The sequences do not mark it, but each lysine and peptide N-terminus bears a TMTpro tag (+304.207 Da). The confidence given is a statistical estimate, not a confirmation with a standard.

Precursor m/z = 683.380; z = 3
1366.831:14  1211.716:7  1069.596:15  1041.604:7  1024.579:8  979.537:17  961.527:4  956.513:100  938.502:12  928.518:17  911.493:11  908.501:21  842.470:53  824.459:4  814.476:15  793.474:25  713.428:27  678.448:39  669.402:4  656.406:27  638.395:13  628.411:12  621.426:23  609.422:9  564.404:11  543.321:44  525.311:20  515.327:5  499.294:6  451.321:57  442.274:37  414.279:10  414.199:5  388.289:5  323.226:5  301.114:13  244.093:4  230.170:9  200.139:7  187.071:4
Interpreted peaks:
internal-GE	187.071
internal-EN	244.093
internal-GEN	301.114
internal-LGEN	414.199
a1	414.279
b1	442.274
y1	451.321
a2	515.327
b2-H2O	525.311
b2	543.321
y2	564.404
y3	621.426
a3	628.411
b3-H2O	638.395
b3	656.406
y4	678.448
b4	713.428
y5	793.474
a5	814.476
b5-H2O	824.459
b5	842.470
y6	908.501
a6	928.518
b6-H2O	938.502
b6	956.513
y7-H2O	961.527
y7	979.537
a7	1041.604
b7	1069.596
Match: HTLGENIADN(deam)GGLK
Estimated probability: 99%
Other possibilities: none
Modified residues: deamidation on N10
Bond coverage: 13 of 13
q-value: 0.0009
Protein: Endothelin-converting enzyme 1 (Ece1, Q4PZA2)
Protein's organism: Mus musculus
Measured neutral mass: 2047.118 Da

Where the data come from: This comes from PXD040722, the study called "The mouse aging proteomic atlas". The material is from Mus musculus. Sample details: strain: C57BL/6J; genotype: wild type; mixed in run: ages 6, 15, 24 and 30 months. Protein cleavage by trypsin. The measurements were made on Orbitrap Fusion Lumos.